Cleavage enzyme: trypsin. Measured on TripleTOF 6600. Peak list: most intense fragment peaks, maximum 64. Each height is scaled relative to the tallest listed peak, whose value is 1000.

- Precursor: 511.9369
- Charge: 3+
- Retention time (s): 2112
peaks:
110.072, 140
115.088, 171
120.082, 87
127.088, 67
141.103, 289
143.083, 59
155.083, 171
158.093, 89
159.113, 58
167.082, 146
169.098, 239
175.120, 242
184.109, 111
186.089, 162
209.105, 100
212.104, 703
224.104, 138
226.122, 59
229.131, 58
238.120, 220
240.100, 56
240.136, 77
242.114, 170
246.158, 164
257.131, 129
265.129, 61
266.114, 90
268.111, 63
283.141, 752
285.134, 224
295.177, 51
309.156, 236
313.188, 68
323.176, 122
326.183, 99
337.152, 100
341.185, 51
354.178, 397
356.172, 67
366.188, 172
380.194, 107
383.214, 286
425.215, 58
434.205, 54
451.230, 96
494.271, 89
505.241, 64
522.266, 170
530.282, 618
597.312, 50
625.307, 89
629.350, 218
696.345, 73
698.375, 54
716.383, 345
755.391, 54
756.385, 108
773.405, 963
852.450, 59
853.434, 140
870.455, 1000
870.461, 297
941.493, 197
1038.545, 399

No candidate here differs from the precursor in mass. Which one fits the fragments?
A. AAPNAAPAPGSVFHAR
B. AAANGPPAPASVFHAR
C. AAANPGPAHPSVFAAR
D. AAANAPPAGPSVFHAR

A, namely AAPNAAPAPGSVFHAR.

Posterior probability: 0.99
Peak labels: y1 +R (175.120) | y2 +A (246.158) | y3 +H (383.214) | y4 +F (530.282) | y5 +V (629.350) | y6 +S (716.383) | y7 +G (773.405) | y8 +P (870.461) | y9 +A (941.493) | y10 +P (1038.545) | b2 +AA (143.083) | b3 +P (240.136) | b4 +N (354.178) | b5 +A (425.215) | y1-NH3 (158.093) | y2-NH3 (229.131) | y3-NH3 (366.188) | y4-NH3++ (257.131) | y6-H2O (698.375) | y7-H2O (755.391) | y7-NH3 (756.385) | y8-H2O (852.450) | y8-NH3 (853.434) | b4-NH3 (337.152) | a2 (115.088) | a4 (326.183) | internal PG-CO (127.088) | internal AP-CO (141.103) | internal PG (155.083) | internal AP (169.098) | internal PN-CO (184.109) | internal NA (186.089) | internal HA (209.105) | internal PN (212.104) | internal PGS-H2O (224.104) | internal PGS (242.114) | internal APN (283.141) | internal FH (285.134) | internal PGSV (341.185) | internal FHA (356.172) | internal PNAAP (451.230) | internal PNAAPA (522.266) | internal PGSVFH (625.307) | imm(H) (110.072) | imm(F) (120.082)